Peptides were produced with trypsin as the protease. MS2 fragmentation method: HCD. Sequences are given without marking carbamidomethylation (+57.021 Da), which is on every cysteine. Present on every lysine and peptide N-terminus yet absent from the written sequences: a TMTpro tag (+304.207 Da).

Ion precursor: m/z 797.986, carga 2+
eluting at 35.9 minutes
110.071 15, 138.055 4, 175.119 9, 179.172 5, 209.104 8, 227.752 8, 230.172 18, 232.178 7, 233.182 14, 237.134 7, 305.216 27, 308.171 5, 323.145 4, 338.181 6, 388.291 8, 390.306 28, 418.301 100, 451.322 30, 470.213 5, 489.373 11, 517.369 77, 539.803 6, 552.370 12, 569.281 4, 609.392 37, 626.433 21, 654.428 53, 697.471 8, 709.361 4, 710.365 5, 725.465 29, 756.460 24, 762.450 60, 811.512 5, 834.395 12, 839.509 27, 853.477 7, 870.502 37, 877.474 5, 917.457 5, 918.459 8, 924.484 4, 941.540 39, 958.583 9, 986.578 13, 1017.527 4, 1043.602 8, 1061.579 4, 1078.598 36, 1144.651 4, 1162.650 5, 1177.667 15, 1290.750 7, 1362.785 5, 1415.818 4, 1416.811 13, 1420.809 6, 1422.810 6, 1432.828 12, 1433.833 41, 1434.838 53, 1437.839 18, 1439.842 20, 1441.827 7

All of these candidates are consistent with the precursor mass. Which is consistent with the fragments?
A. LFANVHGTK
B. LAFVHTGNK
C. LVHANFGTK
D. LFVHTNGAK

C; LVHANFGTK. The counts of b and y ions that match are 8 for A, 4 for B, 17 for C and 4 for D.

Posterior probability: 99%
Fragment matches: 451.322 is y1 +K; 552.370 is y2 +T; 609.392 is y3 +G; 756.460 is y4 +F; 870.502 is y5 +N; 941.540 is y6 +A; 1078.598 is y7 +H; 539.803 is y7^2; 1177.667 is y8 +V; 418.301 is b1 +L; 517.369 is b2 +V; 654.428 is b3 +H; 725.465 is b4 +A; 839.509 is b5 +N; 986.578 is b6 +F; 1043.602 is b7 +G; 1144.651 is b8 +T; 853.477 is y5-NH3; 1061.579 is y7-NH3; 390.306 is a1; 489.373 is a2; 626.433 is a3; 697.471 is a4; 811.512 is a5; 958.583 is a6; 209.104 is internal HA; 237.134 is internal VH; 308.171 is internal VHA; 323.145 is internal HAN; 470.213 is internal HANF; 110.071 is immonium H; 305.216 is tag ion